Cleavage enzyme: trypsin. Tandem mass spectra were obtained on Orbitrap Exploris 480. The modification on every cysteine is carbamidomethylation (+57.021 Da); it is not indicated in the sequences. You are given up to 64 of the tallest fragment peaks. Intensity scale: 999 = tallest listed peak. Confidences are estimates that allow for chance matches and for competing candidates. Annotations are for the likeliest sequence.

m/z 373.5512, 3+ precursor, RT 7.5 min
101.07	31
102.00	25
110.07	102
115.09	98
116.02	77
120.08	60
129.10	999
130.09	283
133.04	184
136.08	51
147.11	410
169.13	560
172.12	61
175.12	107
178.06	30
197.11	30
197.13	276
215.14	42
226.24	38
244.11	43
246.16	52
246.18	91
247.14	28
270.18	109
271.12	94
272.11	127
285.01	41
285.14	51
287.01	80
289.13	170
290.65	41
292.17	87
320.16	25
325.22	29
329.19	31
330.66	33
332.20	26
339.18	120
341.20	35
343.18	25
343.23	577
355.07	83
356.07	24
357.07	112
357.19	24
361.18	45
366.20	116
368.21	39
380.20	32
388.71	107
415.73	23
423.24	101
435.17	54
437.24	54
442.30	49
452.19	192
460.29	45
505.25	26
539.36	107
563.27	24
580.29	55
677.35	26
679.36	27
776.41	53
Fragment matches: 147.11 is y1; 246.18 is y2; 343.23 is y3; 172.12 is y3++; 442.30 is y4; 539.36 is y5; 270.18 is y5++; 289.13 is b2; 452.19 is b3; 580.29 is b4; 290.65 is b4++; 677.35 is b5; 339.18 is b5++; 776.41 is b6; 388.71 is b6++; 437.24 is b7++; 129.10 is y1-H2O; 130.09 is y1-NH3; 325.22 is y3-H2O; 271.12 is b2-H2O; 272.11 is b2-NH3; 435.17 is b3-NH3; 563.27 is b4-NH3; 330.66 is b5-NH3++; 380.20 is b6-NH3++; 133.04 is a1; 169.13 is internal PV-CO; 197.13 is internal PV; 292.17 is internal KY; 136.08 is Y immonium
Sequence: CKYKPVPVK
Estimated confidence: 99%
Elemental formula: C52H87N13O12S | Precursor neutral mass: 1117.632 Da | Residues whose order the peaks leave open: C1-K2